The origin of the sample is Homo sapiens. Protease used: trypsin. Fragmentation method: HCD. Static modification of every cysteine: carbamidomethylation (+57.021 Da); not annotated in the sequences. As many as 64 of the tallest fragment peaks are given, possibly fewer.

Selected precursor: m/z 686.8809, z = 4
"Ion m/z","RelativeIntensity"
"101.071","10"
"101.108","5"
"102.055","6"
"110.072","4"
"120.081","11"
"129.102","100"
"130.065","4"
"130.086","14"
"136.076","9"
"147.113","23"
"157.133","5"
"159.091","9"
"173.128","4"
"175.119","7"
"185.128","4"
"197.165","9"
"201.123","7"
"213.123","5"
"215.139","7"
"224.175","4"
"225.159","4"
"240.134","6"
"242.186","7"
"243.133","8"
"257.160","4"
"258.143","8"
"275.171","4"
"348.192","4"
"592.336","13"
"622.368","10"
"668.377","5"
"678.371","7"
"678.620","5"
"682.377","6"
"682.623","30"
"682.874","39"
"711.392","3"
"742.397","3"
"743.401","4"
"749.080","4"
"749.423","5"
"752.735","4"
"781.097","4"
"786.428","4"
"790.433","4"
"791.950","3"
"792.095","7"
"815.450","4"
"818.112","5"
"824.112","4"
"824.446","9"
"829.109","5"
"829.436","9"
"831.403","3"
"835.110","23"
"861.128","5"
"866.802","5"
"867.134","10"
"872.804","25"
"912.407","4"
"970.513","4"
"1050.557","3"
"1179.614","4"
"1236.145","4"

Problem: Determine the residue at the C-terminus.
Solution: Lysine, symbol K.

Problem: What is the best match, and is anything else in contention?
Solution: KLEELELDEQQRKRLEAFLTQK
How sure: firm, 99%

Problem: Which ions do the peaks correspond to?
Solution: 147.113 is y1 | 275.171 is y2 | 592.336 is y14^3 | 668.377 is y16^3 | 711.392 is y17^3 | 749.080 is y18^3 | 792.095 is y19^3 | 835.110 is y20^3 | 872.804 is y21^3 | 242.186 is b2 | 742.397 is b6 | 970.513 is b8 | 752.735 is b18^3 | 790.433 is b19^3 | 824.112 is b20^3 | 866.802 is b21^3 | 129.102 is y1-18 | 130.086 is y1-17 | 257.160 is y2-18 | 258.143 is y2-17 | 224.175 is b2-18 | 225.159 is b2-17 | 101.108 is a1 | 682.377 is precursor-18^4 | 682.623 is precursor-17^4 | 101.071 is Imm-Q | 102.055 is Imm-E | 120.081 is Imm-F | 682.874 is precursor-17^4 13C | 824.446 is b20^3 13C | 867.134 is b21^3 13C

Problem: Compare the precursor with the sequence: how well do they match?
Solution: Calc. m/z 686.8790, error +2.8 ppm.

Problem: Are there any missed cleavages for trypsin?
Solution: Count: 4. Location: after K1, R12, K13 and R14.

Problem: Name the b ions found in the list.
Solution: b2, b6, b8, b18, b19, b20 and b21.

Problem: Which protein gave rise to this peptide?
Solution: Dual specificity mitogen-activated protein kinase kinase 1 (MAP2K1, Q02750), residues 36 to 57.